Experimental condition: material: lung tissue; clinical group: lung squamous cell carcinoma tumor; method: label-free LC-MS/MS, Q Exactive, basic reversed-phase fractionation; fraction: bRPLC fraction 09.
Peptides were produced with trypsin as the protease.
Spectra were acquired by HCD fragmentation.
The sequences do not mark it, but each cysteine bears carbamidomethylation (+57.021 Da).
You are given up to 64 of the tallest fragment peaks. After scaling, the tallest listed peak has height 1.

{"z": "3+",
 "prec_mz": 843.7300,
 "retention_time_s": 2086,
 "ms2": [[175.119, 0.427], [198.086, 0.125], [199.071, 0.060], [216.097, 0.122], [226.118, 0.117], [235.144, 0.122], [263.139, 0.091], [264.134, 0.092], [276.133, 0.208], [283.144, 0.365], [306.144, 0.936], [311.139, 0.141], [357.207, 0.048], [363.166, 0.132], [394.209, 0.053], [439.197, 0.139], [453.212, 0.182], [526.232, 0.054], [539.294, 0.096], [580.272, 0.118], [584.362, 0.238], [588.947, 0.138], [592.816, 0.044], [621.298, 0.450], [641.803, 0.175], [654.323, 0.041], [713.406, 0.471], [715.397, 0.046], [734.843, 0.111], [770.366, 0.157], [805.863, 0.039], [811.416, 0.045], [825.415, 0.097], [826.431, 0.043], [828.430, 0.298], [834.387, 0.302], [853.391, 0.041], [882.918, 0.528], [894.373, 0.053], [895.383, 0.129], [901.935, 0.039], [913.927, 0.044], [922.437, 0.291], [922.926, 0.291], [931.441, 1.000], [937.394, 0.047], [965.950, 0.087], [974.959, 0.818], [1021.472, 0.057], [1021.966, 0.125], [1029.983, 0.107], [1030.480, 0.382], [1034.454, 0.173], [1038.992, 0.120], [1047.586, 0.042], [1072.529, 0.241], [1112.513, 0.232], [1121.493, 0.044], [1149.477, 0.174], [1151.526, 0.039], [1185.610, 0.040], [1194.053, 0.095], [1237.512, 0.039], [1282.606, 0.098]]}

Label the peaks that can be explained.
175.119 (y1) | 198.086 (int QS-H2O) | 216.097 (int QS) | 226.118 (int PGA) | 276.133 (int FQ) | 283.144 (int YF-CO) | 306.144 (b2) | 311.139 (int YF) | 357.207 (y6++) | 363.166 (int FQS) | 394.209 (int PPGAA) | 439.197 (int YFQ) | 453.212 (b3) | 526.232 (int YFQS) | 584.362 (y5) | 641.803 (y13++) | 713.406 (y6) | 734.843 (y15++) | 770.366 (y16++) | 811.416 (y7-NH3) | 828.430 (y7) | 834.387 (y18++) | 882.918 (y19++) | 922.437 (y20-H2O++) | 922.926 (y20-NH3++) | 931.441 (y20++) | 965.950 (y21-H2O++) | 974.959 (y21++) | 1029.983 (y22-H2O++) | 1030.480 (y22-NH3++) | 1038.992 (y22++) | 1112.513 (y23++) | 1194.053 (y24++) | 1282.606 (y13)

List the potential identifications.
(+43.01)-VYFQSPPGAAGEGPGGADDEGPVRR
Estimated probability: 99%
Other contenders: -

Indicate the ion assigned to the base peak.
m/z 931.441 is labelled y20++, which refers to the last 20 residues (PPGAAGEGPGGADDEGPVRR), charge 2+.

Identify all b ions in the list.
b2 and b3.

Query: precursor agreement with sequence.
The mass error is +0.1 ppm, as the calculated m/z is 843.7300.